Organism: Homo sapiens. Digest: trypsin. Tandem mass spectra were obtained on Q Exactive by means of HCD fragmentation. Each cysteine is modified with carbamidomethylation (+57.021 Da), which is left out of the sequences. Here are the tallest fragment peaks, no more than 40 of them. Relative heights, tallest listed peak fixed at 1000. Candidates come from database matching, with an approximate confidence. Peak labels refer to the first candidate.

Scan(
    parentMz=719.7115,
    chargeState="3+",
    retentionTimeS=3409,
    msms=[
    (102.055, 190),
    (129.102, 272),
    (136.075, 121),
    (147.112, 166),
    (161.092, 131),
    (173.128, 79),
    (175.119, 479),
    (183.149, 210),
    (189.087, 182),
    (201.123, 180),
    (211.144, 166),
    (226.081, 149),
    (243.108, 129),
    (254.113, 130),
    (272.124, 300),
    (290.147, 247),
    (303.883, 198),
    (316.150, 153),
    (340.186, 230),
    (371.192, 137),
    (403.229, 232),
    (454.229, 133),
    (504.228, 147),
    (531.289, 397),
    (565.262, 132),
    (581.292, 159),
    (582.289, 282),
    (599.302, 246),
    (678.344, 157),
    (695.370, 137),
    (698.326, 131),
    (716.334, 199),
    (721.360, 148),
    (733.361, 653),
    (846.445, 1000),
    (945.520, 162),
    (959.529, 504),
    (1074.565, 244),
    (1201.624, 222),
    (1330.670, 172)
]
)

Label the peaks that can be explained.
{"immonium E": 102.06, "a2": 161.09, "TV-CO internal": 173.13, "y1": 175.12, "LP-CO internal": 183.15, "b2": 189.09, "TV internal": 201.12, "LP internal": 211.14, "NQ internal": 243.11, "b3-H2O": 272.12, "y2": 290.15, "TVD internal": 316.15, "PIE internal": 340.19, "b4-H2O": 371.19, "y3": 403.23, "PIEN internal": 454.23, "b5": 504.23, "y4": 531.29, "PIENQ internal": 582.29, "b6-H2O": 599.30, "PIENQL internal": 695.37, "y5-NH3": 716.33, "y5": 733.36, "y6": 846.45, "y7": 959.53, "y9": 1201.62, "y10": 1330.67}

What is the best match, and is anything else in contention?
TSTVDLPIENQLLW[+15.9949]QIDR
Est. probability: 0.90

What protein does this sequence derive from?
Heat shock 70 kDa protein 4 (HSPA4, P34932), residues 574 to 591.